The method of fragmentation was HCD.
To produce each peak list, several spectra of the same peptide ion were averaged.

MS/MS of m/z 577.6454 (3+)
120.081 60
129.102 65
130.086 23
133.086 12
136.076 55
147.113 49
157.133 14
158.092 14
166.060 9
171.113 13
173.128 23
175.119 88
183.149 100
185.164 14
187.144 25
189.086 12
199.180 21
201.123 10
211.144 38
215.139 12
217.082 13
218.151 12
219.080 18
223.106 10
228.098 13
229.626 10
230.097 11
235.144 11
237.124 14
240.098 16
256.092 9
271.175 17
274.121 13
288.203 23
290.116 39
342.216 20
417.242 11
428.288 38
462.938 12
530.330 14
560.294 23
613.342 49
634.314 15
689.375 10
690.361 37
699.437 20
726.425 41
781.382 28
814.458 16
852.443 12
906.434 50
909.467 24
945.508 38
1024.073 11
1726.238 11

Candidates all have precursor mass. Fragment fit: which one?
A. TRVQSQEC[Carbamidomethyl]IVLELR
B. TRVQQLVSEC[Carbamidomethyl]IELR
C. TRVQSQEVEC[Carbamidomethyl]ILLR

B = TRVQQLVSEC[Carbamidomethyl]IELR.

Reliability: near certain
Ion assignments: y1-NH3+ (158.092); y1+ (175.119); y2-NH3+ (271.175); y2+ (288.203); y3+ (417.242); y4+ (530.330); b5+ (613.342); y5+ (690.361); b6+ (726.425); y7+ (906.434)